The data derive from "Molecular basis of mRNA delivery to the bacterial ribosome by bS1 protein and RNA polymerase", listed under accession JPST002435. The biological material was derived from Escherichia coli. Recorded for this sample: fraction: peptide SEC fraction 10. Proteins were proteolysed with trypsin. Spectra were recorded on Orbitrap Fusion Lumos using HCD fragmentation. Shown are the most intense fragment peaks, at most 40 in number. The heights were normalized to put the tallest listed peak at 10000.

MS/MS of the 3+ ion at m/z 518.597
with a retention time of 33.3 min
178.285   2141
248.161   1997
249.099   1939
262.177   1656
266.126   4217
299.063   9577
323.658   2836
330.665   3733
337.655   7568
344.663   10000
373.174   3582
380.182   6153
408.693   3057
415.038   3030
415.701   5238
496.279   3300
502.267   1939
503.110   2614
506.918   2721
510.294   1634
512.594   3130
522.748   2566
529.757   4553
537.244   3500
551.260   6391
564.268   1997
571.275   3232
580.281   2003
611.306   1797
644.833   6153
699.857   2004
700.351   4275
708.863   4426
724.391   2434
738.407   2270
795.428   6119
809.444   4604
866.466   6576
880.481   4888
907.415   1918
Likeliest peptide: HQAE[Methyl]AHAAIDTFTK [probable]
PTMs: methylation on E4
Share of listed intensity explained: 57%
Bonds covered: 10 of 13
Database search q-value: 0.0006
Observed mass: 1552.769 Da
Order not shown by the fragments: A3-A5, T13-K14
Peak annotations: 248.16 (y2); 496.28 (y4); 611.31 (y5); 724.39 (y6); 795.43 (y7); 866.47 (y8); 502.27 (y9++); 644.83 (y12++); 708.86 (y13++); 266.13 (b2); 551.26 (b5); 344.66 (b6++); 380.18 (b7++); 415.70 (b8++); 529.76 (b10++); 580.28 (b11++); 699.86 (y13-H2O++); 700.35 (y13-NH3++); 249.10 (b2-NH3); 571.28 (b11-H2O++); 512.59 (prec-H2O+++)